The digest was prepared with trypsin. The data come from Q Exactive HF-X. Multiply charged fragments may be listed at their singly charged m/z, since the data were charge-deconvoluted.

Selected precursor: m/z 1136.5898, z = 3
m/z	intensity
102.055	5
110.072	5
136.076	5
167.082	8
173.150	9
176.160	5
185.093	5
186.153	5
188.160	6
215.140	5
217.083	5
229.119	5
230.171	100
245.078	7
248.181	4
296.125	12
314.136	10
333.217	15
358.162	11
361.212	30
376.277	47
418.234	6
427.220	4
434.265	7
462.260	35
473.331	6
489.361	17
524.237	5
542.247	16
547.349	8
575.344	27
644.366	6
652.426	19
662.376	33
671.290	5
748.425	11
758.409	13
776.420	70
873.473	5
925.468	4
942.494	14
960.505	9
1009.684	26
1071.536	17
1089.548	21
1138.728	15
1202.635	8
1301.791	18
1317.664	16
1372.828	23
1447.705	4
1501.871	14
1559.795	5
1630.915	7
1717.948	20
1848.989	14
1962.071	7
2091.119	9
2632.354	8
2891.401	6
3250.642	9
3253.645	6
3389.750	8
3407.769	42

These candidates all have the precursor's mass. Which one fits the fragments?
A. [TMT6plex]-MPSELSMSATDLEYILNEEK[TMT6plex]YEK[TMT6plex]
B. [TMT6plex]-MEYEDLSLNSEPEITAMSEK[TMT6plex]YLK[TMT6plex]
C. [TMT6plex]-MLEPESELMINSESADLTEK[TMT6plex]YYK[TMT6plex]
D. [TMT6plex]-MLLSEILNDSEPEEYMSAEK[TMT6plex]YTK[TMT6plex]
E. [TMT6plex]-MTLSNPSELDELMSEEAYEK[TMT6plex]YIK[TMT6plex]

Best fit: E
The matched b and y ions number 2 for A, 6 for B, 2 for C, 2 for D and 25 for E.

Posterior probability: 99%
Annotated peaks:
imm(E) 102.055
imm(Y) 136.076
internal PS-H2O 167.082
internal PS 185.093
internal TL 215.140
internal SE 217.083
internal LD 229.119
whole tag 230.171
internal DE 245.078
internal PSE-H2O 296.125
internal PSE 314.136
a1 333.217
internal ELD 358.162
b1 361.212
y1 376.277
internal PSEL 427.220
a2 434.265
b2 462.260
y2 489.361
internal PSELD 542.247
a3 547.349
b3 575.344
b4-H2O 644.366
y3 652.426
b4 662.376
internal PSELDE 671.290
a5 748.425
b5-H2O 758.409
b5 776.420
b6 873.473
b7-H2O 942.494
b7 960.505
y4 1009.684
b8-H2O 1071.536
b8 1089.548
y5 1138.728
b9 1202.635
y6 1301.791
b10 1317.664
y7 1372.828
y8 1501.871
b12 1559.795
y9 1630.915
y10 1717.948
y11 1848.989
y12 1962.071
y13 2091.119
y18 2632.354
p 3407.769